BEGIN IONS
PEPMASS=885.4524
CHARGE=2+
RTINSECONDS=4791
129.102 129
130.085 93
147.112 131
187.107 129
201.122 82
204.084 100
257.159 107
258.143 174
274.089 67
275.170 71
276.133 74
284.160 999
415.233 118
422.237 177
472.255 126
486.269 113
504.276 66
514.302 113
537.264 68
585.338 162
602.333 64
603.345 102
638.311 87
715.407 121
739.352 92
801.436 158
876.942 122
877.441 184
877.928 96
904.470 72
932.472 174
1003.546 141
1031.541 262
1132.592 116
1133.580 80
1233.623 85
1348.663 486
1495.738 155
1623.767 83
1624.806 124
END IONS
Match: RFGIQAQMVTTDFQK (prob. 0.99)
Mods: none; Monoisotopic mass: 1768.8930 Da; Mass error: -1.6 ppm; Bond coverage: 9 of 14; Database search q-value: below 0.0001
Peak assignments: b12 (1348.663), b9 (1031.541), parent-NH3 2+ 13C (877.441), y3 (422.237), b8 (932.472), y2-NH3 (258.143), b7 (801.436), b13 (1495.738), a9 (1003.546), y1 (147.112), y1-H2O (129.102), parent-NH3 2+ (876.942), b10 (1132.592), y2-H2O (257.159), y1-NH3 (130.085), y6 (739.352), y5 (638.311), b11 (1233.623), b14 (1623.767), internal VT (201.122), internal FQ (276.133), y2 (275.170), y4 (537.264), b5 (602.333)

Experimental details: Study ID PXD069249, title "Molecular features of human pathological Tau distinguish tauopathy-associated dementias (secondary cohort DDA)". organism=Homo sapiens. Conditions of this sample: material: brain tissue, Brodmann area 39; extract: sarkosyl-insoluble fraction; clinical group: progressive supranuclear palsy. The peptides result from digestion with trypsin. MS2 spectra: HCD, acquired on Q Exactive HF.